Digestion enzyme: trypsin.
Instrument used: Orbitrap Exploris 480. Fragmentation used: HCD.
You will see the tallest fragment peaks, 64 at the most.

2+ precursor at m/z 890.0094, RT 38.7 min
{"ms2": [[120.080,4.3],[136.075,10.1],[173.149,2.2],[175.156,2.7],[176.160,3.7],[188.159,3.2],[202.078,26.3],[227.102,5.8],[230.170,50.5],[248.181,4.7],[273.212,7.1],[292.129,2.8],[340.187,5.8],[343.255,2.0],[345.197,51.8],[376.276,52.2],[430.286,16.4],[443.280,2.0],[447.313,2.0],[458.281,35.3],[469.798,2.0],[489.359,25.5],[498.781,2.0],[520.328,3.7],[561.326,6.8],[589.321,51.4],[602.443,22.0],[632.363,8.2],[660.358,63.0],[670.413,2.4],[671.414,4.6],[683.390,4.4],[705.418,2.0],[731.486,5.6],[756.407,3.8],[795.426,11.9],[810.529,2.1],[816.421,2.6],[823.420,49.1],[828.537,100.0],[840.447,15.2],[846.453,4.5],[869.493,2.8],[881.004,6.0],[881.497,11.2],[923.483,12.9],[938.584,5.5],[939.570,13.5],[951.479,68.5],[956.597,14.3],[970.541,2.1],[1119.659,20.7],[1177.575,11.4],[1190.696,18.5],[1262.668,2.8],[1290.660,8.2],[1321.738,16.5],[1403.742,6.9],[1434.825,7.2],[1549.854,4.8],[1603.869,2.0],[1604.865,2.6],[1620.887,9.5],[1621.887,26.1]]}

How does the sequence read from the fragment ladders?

At charge 2+, a precursor m/z of 890.0094 gives a neutral mass of 1778.004 Da.

From the C-terminus, the y series, with water plus one proton (19.018) as its origin:
y1 376.276: +357.258 = K(+229.16)
y2 489.359: +113.083 = L/I
y3 602.443: +113.084 = L/I
y4 731.486: +129.043 = E
y5 828.537: +97.051 = P
y6 956.597: +128.060 = Q
y7 1119.659: +163.062 = Y
y8 1190.696: +71.037 = A
y9 1321.738: +131.042 = M
y10 1434.825: +113.087 = L/I
From the end of the y ladder to the whole peptide (MH+): 344.19 = D with the terminal +229.16

Starting from a proton (1.007), the b series reads from the N-terminus:
b1 345.197: +344.190 = D with the terminal +229.16
b2 458.281: +113.084 = L/I
b3 589.321: +131.040 = M
b4 660.358: +71.037 = A
b5 823.420: +163.062 = Y
b6 951.479: +128.059 = Q
b8 1177.575: +226.096 = a gap (could be E + P, in either order)
b9 1290.660: +113.085 = L/I
b10 1403.742: +113.082 = L/I
Difference between MH+ less water and the last b ion: 357.26 = K(+229.16)

Match = [+229.1629]-DIMAYQPELLK[+229.1629], mass (calc.) = 1778.005 Da. The ladders do not distinguish L from I.

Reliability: 99%
Ion assignments: y5 = 828.537, b6 = 951.479, b4 = 660.358, y1 = 376.276, b1 = 345.197, b3 = 589.321, intact tag = 230.170, b5 = 823.420, b2 = 458.281, y2 = 489.359, y3 = 602.443, y7 = 1119.659, y8 = 1190.696, y9 = 1321.738, a2 = 430.286, y6 = 956.597, y6-NH3 = 939.570, a6 = 923.483, a5 = 795.426, b8 = 1177.575, prec-NH3^2+ = 881.497, immonium Y = 136.075, b9 = 1290.660, a4 = 632.363, y10 = 1434.825, b10 = 1403.742, a3 = 561.326, prec-H2O^2+ = 881.004, int. PE = 227.102, int. PEL = 340.187, y4 = 731.486, y6-H2O = 938.584, a9 = 1262.668, int. YQ = 292.129, y5-H2O = 810.529, y6-H2O^2+ = 469.798
Likely co-fragmented peptide: [+229.1629]-VNPSELTQEQLNQLYYGSK[+229.1629], 3+, precursor 890.48. Ions: b2 = 443.280, y3 = 520.328, y4 = 683.390, b5 = 756.407, y5 = 846.453, b6 = 869.493, b7 = 970.541